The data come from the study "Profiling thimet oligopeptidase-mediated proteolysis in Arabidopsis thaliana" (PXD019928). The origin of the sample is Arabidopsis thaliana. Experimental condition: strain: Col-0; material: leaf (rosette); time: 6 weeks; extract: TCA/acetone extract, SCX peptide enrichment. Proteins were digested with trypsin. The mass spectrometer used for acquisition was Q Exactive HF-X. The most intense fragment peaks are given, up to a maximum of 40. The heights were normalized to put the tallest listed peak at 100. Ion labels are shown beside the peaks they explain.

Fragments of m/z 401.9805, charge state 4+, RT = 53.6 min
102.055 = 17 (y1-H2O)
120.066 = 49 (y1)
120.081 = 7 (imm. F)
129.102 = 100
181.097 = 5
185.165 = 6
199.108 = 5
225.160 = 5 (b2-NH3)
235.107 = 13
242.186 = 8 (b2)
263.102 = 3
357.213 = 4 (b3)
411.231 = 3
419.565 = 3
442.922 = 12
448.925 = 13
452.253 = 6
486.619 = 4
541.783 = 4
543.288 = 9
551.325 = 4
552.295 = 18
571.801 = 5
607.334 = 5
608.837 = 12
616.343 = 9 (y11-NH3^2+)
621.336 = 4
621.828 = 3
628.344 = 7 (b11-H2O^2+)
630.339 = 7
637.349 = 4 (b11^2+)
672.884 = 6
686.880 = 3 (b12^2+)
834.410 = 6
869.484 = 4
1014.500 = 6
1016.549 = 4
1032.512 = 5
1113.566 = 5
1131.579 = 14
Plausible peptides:
1) LKDFTGREKPTVIT - good, 90%
Formula: C72H121N19O22 | Bond coverage: 5 of 13 | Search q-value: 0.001 | Neutral mass: 1603.893 Da | Order taken from the database: L1-K2, F4-T11